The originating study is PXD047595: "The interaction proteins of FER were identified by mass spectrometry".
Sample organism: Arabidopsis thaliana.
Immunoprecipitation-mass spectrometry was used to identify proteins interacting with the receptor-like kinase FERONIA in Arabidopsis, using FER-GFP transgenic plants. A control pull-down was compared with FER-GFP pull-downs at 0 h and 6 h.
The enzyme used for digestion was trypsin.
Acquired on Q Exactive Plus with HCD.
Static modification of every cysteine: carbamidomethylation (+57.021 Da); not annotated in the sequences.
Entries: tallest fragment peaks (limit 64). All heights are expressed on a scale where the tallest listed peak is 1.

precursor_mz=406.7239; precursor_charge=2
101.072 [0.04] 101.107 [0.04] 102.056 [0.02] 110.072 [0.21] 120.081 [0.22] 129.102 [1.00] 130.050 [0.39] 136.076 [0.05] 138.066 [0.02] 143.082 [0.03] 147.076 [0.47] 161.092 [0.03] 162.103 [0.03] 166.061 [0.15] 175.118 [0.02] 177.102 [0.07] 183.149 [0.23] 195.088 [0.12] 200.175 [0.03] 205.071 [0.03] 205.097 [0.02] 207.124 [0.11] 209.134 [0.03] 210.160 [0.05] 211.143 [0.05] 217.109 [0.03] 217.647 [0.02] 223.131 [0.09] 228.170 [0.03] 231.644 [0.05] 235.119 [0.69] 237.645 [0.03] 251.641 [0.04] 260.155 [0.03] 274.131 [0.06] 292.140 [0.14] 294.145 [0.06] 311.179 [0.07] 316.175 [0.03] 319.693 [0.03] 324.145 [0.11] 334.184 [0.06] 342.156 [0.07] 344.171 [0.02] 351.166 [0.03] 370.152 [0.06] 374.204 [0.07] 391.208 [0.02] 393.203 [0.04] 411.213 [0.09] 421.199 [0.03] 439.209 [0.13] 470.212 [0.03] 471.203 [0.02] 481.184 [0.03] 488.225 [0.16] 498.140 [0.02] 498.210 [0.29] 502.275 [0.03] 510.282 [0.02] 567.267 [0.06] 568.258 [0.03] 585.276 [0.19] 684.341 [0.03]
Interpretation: KVPHGFQ, 0.99
Mods: none
Monoisotopic mass: 811.4341 Da
Mass error: -1.0 ppm
Matched intensity: 41%
Backbone bonds with an ion: 6 of 6
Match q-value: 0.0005
Protein match: At2g45180 (At2g45180, Q42044)
Organism: Arabidopsis thaliana
Termini: one end was not made by the enzyme
Annotated peaks:
ion	m/z
y1	147.076
y1-NH3	130.050
F immonium	120.081
H immonium	110.072
y5	585.276
y4	488.225
internal PHG	292.140
internal PHGF	439.209
b4-NH3(2+)	223.131
internal HGF	342.156
y2	294.145
internal VPH	334.184
b2-H2O	210.160
b4(2+)	231.644
b2-NH3	211.143
b5-NH3(2+)	251.641
a1	101.107
Q immonium	101.072
b5(2+)	260.155
b5-NH3	502.275
y3	351.166
y4-H2O	470.212
a2	200.175
y6	684.341
b2	228.170
internal VPHG	391.208
y4-NH3	471.203